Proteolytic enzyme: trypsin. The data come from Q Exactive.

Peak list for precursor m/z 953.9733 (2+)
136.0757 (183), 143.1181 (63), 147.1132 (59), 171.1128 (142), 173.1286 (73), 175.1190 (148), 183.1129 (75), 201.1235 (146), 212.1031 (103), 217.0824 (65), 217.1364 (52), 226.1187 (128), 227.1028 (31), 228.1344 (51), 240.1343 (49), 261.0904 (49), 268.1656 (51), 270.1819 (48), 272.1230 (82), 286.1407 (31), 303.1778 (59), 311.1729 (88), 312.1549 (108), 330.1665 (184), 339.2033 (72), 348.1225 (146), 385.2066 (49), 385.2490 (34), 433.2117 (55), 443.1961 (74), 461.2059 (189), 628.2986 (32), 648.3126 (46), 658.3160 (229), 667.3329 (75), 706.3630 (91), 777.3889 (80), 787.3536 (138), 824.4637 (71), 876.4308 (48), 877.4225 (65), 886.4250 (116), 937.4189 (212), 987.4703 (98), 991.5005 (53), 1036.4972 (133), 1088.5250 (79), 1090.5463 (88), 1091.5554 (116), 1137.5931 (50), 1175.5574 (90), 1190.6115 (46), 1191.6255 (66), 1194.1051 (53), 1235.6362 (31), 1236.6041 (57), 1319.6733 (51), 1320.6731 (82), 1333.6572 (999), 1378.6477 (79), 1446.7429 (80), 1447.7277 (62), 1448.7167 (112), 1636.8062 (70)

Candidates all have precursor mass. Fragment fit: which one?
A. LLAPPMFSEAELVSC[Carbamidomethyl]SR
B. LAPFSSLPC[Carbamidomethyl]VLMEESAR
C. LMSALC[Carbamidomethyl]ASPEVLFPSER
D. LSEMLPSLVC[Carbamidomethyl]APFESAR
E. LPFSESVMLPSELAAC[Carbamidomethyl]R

D; LSEMLPSLVC[Carbamidomethyl]APFESAR.

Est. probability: 99%
What each peak is:
m/z 1333.6572: y12
m/z 937.4189: y8
m/z 461.2059: b4
m/z 330.1665: b3
m/z 175.1190: y1
m/z 348.1225: SEM internal
m/z 201.1235: b2
m/z 1036.4972: y9
m/z 312.1549: b3-H2O
m/z 777.3889: y7
m/z 1446.7429: y13
m/z 667.3329: y12 2+
m/z 183.1129: b2-H2O
m/z 443.1961: b4-H2O
m/z 173.1286: a2
m/z 217.0824: SE internal
m/z 1236.6041: y11
m/z 433.2117: a4
m/z 261.0904: EM internal